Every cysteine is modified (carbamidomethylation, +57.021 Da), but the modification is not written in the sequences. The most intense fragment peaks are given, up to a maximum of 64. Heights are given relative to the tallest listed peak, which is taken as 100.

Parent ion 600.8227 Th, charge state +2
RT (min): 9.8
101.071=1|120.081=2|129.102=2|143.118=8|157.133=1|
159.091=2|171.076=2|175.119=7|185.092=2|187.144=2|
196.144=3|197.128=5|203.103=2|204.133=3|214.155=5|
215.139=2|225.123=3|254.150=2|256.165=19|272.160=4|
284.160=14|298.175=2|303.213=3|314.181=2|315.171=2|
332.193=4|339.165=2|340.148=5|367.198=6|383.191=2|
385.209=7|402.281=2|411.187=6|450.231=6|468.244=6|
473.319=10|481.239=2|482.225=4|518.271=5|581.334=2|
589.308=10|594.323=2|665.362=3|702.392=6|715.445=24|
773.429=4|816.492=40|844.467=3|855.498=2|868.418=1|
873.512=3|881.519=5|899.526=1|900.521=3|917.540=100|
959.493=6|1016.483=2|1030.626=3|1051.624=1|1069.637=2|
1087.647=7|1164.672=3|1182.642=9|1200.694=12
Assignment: QLDAAIAWQGK (prob. 99%)
Calculated mass: 1199.6299 Da | Matched intensity: 19% | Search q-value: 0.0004
Peak assignments:
101.071=1 a1|120.081=2 ?|129.102=2 y1-H2O|143.118=8 ?|157.133=1 ?|
159.091=2 Imm-W|171.076=2 ?|175.119=7 ?|185.092=2 ?|187.144=2 ?|
196.144=3 ?|197.128=5 ?|203.103=2 ?|204.133=3 y2|214.155=5 a2|
215.139=2 ?|225.123=3 b2-NH3|254.150=2 ?|256.165=19 ?|272.160=4 ?|
284.160=14 ?|298.175=2 ?|303.213=3 ?|314.181=2 y3-H2O|315.171=2 ?|
332.193=4 y3|339.165=2 b3-H2O|340.148=5 b3-NH3|367.198=6 ?|383.191=2 ?|
385.209=7 ?|402.281=2 ?|411.187=6 b4-NH3|450.231=6 ?|468.244=6 ?|
473.319=10 ?|481.239=2 b5-H2O|482.225=4 b5-NH3|518.271=5 y4|581.334=2 ?|
589.308=10 y5|594.323=2 b6-H2O|665.362=3 b7-H2O|702.392=6 y6|715.445=24 ?|
773.429=4 y7|816.492=40 ?|844.467=3 y8|855.498=2 ?|868.418=1 ?|
873.512=3 ?|881.519=5 ?|899.526=1 ?|900.521=3 ?|917.540=100 ?|
959.493=6 y9|1016.483=2 ?|1030.626=3 ?|1051.624=1 ?|1069.637=2 ?|
1087.647=7 ?|1164.672=3 ?|1182.642=9 ?|1200.694=12 ?

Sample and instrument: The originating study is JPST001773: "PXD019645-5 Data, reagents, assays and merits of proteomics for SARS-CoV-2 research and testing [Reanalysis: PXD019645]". The proteins underwent trypsin digestion. Spectra from Orbitrap Fusion Lumos.